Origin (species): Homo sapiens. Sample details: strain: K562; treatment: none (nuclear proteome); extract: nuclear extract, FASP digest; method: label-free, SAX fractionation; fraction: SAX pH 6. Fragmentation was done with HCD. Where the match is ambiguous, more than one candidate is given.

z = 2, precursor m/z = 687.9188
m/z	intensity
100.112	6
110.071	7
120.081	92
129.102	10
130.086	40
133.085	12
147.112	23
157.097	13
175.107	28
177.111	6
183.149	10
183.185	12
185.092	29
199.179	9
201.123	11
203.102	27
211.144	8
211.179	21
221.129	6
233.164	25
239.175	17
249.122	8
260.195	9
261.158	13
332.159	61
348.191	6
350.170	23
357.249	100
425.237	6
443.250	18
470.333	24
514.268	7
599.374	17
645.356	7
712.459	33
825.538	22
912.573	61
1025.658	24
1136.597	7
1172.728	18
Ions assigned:
y1	147.11
y2	260.20
y3	357.25
y4	470.33
y5	599.37
y6	712.46
y7	825.54
y8	912.57
y9	1025.66
y10	1172.73
b2	203.10
b3	350.17
y1-H2O	129.10
y1-NH3	130.09
b2-H2O	185.09
b3-H2O	332.16
b6-H2O	645.36
a2	175.11
internal-IP-CO	183.15
internal-LS	201.12
internal-IP	211.14
internal-TF-CO	221.13
internal-FL-CO	233.16
internal-TF	249.12
internal-FL	261.16
internal-FLS	348.19
internal-SLIE	443.25
imm. F	120.08
Assignment: TTFLSLIEIPLK [very high]
Mods: none; Chemical formula: C66H111N13O18; Monoisotopic mass: 1373.8170 Da; Cleavages seen: 10 of 11; From protein: Helicase-like transcription factor (HLTF, Q14527); Precursor neutral mass: 1373.823 Da